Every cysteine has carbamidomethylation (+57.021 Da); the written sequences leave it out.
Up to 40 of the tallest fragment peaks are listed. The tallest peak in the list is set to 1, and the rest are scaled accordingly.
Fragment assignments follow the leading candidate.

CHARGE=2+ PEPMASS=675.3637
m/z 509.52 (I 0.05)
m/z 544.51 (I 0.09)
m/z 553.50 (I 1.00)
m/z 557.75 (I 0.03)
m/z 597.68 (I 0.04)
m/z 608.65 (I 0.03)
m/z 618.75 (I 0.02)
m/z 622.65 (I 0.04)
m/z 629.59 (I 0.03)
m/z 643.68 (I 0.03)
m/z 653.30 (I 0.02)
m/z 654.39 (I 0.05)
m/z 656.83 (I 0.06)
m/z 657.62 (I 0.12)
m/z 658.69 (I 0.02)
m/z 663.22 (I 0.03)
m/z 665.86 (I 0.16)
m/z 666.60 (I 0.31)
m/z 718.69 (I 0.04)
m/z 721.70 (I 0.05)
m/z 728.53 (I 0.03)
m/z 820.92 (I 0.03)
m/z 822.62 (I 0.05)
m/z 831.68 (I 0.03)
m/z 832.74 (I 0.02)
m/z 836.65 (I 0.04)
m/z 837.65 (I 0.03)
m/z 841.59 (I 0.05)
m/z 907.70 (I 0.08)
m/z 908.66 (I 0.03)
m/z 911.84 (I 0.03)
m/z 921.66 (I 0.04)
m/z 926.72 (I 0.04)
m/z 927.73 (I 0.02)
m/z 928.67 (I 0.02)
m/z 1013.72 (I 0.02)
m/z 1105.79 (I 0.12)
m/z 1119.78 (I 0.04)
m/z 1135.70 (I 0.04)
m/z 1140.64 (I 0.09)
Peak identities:
- 509.52: y5
- 544.51: y11-H2O++
- 553.50: y11++
- 622.65: y6
- 666.60: precursor-H2O++
- 721.70: y7
- 728.53: b7
- 841.59: b8
- 907.70: y9
- 908.66: y9 isotope
- 1013.72: a10
- 1105.79: y11
- 1140.64: b11
Best candidate: DEPTGEVLSLVGK[+6.0201] (0.98)
Elemental formula: C52[13C]6H98N14O22; Calculated monoisotopic mass: 1348.7181 Da; Precursor mass error: -3.9 ppm; Explained intensity: 63%; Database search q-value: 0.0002; Source protein: U5 small nuclear ribonucleoprotein 200 kDa helicase (SNRNP200, O75643); Position in protein: 34-46; Species: Homo sapiens; Precursor neutral mass: 1348.713 Da; Order not fixed by the main ion series: D1-E2, P3-T4, G5-E6, S9-V11, G12-K13

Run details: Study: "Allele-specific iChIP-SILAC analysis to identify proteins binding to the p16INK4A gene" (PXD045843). Sample origin: Homo sapiens. Conditions of this sample: strain: HCT116; material: cells; treatment: anti-FLAG immunoprecipitation (iChIP of p16INK4A locus). The proteins underwent trypsin digestion. Run on LTQ Orbitrap Velos, fragmented with CID. Fragment m/z values are accurate only to about 0.5.